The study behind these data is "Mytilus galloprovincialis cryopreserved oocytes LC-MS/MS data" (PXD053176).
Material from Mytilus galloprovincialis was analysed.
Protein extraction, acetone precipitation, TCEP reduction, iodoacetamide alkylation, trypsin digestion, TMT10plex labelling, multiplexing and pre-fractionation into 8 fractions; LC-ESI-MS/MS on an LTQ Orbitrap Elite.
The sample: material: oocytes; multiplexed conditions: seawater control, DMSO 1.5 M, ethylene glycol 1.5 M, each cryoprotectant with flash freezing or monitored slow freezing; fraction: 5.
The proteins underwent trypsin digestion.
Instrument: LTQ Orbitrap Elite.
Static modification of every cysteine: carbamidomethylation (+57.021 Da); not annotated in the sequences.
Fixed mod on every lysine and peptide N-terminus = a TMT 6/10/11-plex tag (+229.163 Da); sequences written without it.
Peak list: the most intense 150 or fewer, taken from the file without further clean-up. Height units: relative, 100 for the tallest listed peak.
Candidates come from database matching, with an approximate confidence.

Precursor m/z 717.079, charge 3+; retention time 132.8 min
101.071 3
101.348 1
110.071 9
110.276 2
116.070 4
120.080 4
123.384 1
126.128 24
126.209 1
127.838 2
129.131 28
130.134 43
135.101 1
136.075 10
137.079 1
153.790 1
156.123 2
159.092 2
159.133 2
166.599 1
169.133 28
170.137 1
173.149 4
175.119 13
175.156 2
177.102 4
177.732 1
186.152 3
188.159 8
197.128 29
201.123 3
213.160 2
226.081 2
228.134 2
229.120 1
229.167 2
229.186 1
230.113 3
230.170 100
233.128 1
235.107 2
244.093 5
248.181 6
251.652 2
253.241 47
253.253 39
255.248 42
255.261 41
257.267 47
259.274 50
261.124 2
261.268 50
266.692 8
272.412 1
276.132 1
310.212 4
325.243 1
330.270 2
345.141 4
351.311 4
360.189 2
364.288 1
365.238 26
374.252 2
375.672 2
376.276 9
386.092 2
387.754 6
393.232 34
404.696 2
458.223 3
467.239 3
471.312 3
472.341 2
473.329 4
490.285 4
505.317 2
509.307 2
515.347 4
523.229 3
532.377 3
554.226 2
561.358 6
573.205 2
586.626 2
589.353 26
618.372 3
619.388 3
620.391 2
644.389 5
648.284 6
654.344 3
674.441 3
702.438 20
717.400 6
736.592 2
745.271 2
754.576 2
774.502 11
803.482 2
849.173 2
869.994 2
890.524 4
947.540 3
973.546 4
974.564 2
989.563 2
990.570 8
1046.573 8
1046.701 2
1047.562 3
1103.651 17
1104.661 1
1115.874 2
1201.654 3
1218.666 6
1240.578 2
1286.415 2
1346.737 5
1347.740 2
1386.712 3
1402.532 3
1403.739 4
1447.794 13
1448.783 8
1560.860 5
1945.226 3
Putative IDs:
* YPVITQDLTDIEKR | 99%
Calculated monoisotopic mass: 2148.2196 Da
Explained intensity: 44%
Bond coverage: 10 of 13
Precursor neutral mass: 2148.215 Da
Peaks accounted for:
mz,ion
175.119,y1 +R
532.377,y2 +K
266.692,y2^2+
774.502,y4 +IE
387.754,y4^2+
990.570,y6 +TD
1103.651,y7 +L
1346.737,y9 +QD
1447.794,y10 +T
1560.860,y11 +I
393.232,b1 +Y
490.285,b2 +P
589.353,b3 +V
702.438,b4 +I
803.482,b5 +T
1046.573,b7 +QD
515.347,y2-NH3
644.389,y3-NH3
973.546,y6-NH3
1201.654,y8-NH3
869.994,y13-H2O^2+
365.238,a1
561.358,a3
674.441,a4
310.212,int. PVI
345.141,int. TQD
458.223,int. ITQD
654.344,int. PVITQD
101.071,Imm-Q
136.075,Imm-Y
230.170,cleaved tag
126.128,reporter
129.131,reporter
130.134,reporter
137.079,Imm-Y isotope
1104.661,y7 isotope
1347.740,y9 isotope